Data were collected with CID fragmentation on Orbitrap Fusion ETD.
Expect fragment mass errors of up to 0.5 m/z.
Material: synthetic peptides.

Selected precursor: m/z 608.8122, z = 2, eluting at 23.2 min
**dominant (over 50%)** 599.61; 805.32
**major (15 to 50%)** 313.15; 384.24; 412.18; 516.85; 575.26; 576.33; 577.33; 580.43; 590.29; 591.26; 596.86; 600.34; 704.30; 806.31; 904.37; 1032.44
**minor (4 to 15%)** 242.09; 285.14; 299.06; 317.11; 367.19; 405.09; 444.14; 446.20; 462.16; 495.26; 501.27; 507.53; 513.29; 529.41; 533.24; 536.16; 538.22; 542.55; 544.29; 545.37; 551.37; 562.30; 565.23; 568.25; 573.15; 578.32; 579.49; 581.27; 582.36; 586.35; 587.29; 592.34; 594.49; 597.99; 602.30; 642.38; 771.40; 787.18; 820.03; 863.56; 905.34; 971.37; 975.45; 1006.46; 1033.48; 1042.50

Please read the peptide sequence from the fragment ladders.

With m/z 608.8122 and charge 2+, the precursor has a neutral mass of 1215.610 Da.

Stepping through the y ions from the C-terminus, beginning from water plus a proton (19.018):
y? 317.11: +298.09 = a gap, not read here
y? 446.20: +129.09 = E
y? 575.26: +129.06 = E
y? 704.30: +129.04 = E
y? 805.32: +101.02 = T
y? 904.37: +99.05 = V
y? 975.45: +71.08 = A
y? 1032.44: +56.99 = G
Beyond the last y ion, up to the whole peptide (MH+): 184.18 = a gap that may be A + L/I, or P + S (this step gives no order)

The b series is read from the N-terminus and starts from a proton (1.007):
b? 242.09: +241.08 = a gap that may be K/Q + L/I (this step gives no order)
b? 313.15: +71.06 = A
b? 412.18: +99.03 = V
b? 513.29: +101.11 = T
b? 642.38: +129.09 = E
b? 771.40: +129.02 = E
b? 971.37: +199.97 = a gap that may be A + E, or L/I + S, or T + V (this step gives no order)
b? 1042.50: +71.13 = A
Delta (MH+ - H2O - last b): 156.11 = R

Given the precursor mass, the b ion at 971.37 and the y ion at 317.11 break bonds that are 70.86 apart: A

Sequence with mass gaps: {184.18}GAVTEEEAAR.

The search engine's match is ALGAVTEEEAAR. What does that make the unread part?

The gap of 184.18 is AL, calculated 184.121.
The whole peptide comes to 1215.610 Da, against 1215.610 measured.

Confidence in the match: 99%
Assigned peaks: y3 317.11; y4 446.20; y5 575.26; y6 704.30; y7 805.32; y8 904.37; y9 975.45; y10 1032.44; y10^2+ 516.85; b3 242.09; b4 313.15; b5 412.18; b6 513.29; b7 642.38; b8 771.40; b10 971.37; b11 1042.50; y3-H2O 299.06; b6-H2O 495.26; a4 285.14; a5 384.24; parent-H2O^2+ 599.61; y7 M+1 806.31; y8 M+1 905.34; y10 M+1 1033.48